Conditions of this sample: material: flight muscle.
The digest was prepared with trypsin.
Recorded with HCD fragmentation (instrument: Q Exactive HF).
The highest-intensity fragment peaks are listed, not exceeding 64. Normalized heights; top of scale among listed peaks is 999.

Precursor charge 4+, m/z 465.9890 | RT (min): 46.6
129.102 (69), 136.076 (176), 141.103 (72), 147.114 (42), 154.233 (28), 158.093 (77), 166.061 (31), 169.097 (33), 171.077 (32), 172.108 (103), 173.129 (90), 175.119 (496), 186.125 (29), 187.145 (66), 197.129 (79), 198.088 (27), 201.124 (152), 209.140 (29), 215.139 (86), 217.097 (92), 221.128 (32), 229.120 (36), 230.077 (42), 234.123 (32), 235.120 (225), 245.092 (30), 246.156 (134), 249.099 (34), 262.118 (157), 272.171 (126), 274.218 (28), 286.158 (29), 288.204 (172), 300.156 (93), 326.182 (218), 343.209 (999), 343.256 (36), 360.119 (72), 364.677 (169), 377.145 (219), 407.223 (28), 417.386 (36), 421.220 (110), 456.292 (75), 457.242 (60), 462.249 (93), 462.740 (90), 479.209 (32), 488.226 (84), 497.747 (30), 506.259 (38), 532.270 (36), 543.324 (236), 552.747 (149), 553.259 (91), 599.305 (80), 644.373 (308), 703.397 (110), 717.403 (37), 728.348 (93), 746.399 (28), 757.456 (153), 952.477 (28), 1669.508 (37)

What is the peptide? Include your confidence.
{"FNDPHVQHELTSIPAR": "99%"}

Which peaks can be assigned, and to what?
343.209 y3, 175.119 y1, 644.373 y6, 543.324 y5, 235.120 int PH, 377.145 b3, 326.182 y3-NH3, 262.118 b2, 757.456 y7, 201.124 int SI, 552.747 b9 2+, 246.156 y2, 172.108 y3 2+, 728.348 int PHVQHE, 462.249 int PHVQ, 173.129 int SI-CO, 215.139 int LT, 488.226 b8 2+, 599.305 int PHVQH, 197.129 int LT-H2O, 158.093 y1-NH3, 456.292 y4, 141.103 int PA-CO, 360.119 b3-NH3, 187.145 int LT-CO, 230.077 int ND, 169.097 int PA, 234.123 a2, 245.092 b2-NH3

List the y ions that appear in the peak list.
y1, y2, y3, y4, y5, y6 and y7.